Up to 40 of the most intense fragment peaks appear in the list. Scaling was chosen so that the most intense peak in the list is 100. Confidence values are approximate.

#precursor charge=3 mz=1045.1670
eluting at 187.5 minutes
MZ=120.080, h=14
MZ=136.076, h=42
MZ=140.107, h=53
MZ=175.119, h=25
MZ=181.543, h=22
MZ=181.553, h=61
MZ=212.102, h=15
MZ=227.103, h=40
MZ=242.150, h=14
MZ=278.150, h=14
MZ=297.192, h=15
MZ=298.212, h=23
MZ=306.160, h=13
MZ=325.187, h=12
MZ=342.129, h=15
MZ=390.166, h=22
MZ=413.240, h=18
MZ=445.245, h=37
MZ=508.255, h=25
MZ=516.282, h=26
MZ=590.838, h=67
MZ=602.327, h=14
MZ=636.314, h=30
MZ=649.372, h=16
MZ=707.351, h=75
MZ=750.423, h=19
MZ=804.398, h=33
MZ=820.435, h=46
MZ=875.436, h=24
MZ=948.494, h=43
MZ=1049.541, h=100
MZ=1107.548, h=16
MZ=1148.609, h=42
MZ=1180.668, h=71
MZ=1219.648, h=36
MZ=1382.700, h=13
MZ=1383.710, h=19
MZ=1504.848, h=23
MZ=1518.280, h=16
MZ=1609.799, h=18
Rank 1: IMDPYK(+56.03)ASYGVEDPEYAVTQLAQTTMR
Posterior probability: 90%
Modifications: propionylation on K6; Elemental formula: C138H213N33O46S2; Monoisotopic mass: 3132.4784 Da; Error: +0.2 ppm; From protein: Stomatin-like protein 2, mitochondrial (STOML2, Q9UJZ1); Residues: 109-135; Organism: Homo sapiens; Order taken from the database: I1-K6, S8-E15
Explained peaks:
1049.541  y(9)
707.351  y(6)
820.435  y(7)
948.494  y(8)
1148.609  y(10)
136.076  Imm-Y
227.103  internal PE
445.245  internal PYK(+56.03)
1219.648  y(11)
804.398  b(6)
636.314  y(5)
516.282  internal PYK(+56.03)A
508.255  y(4)
175.119  y(1)
875.436  b(7)
390.166  internal PEY
1383.710  y(12) iso1
342.129  internal EDP
242.150  internal QL
1382.700  y(12)
306.160  y(2)

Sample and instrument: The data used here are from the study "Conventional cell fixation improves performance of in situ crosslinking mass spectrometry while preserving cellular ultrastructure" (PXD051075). Species in the dataset: Escherichia coli and Homo sapiens. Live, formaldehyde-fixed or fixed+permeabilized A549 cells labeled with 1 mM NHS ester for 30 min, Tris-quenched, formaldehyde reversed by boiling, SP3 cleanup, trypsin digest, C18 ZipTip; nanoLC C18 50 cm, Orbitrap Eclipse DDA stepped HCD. Conditions of this sample: strain: A549; material: cells; treatment: no fixation; dose: 1 mM labeling reagent; time: 30 min labeling; medium: Ham's F-12K with 10% FBS. Proteolytic enzyme: trypsin. Measured on Orbitrap Eclipse (HCD).